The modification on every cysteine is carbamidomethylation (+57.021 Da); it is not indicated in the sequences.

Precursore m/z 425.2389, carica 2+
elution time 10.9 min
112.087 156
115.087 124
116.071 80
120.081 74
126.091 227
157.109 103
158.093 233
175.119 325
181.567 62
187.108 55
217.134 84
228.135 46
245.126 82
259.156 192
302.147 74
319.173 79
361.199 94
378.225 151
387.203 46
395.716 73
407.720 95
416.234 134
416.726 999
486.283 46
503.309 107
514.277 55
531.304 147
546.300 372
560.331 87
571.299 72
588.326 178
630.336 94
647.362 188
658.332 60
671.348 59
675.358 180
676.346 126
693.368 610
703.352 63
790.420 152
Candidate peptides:
* RFGK(+42.01)GSR (confidence 0.99)
PTMs: acetylation on K4
Elemental formula: C36H60N14O10
Precursor mass error: +1.8 ppm
Bond coverage: 6 of 6
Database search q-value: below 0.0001
Protein: Small ribosomal subunit protein uS14B (RPS29B, P41058)
Precursor neutral mass: 848.463 Da
Residues the ladder does not order: none
Fragment matches:
* 112.087 = Imm-R-NH3
* 120.081 = Imm-F
* 126.091 = Imm-K(ac)-NH3
* 157.109 = y1-H2O
* 158.093 = y1-NH3
* 175.119 = y1
* 228.135 = int(GK(+42.01))
* 245.126 = y2-NH3
* 302.147 = y3-NH3
* 319.173 = y3
* 361.199 = b3
* 416.234 = precursor-H2O^2
* 416.726 = precursor-NH3^2
* 503.309 = a4
* 514.277 = b4-NH3
* 531.304 = b4
* 546.300 = y5
* 560.331 = a5
* 571.299 = b5-NH3
* 588.326 = b5
* 647.362 = a6
* 658.332 = b6-NH3
* 675.358 = b6
* 676.346 = y6-NH3
* 693.368 = y6

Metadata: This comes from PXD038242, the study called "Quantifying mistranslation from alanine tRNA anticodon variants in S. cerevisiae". This sample is of Saccharomyces cerevisiae origin. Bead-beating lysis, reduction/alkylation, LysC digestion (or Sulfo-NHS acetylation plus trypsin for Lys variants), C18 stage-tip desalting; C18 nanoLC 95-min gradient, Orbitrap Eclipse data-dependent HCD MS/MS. Experimental condition: material: cells; medium: medium lacking leucine and uracil. enzyme=trypsin. Data were collected with HCD fragmentation on Orbitrap Eclipse.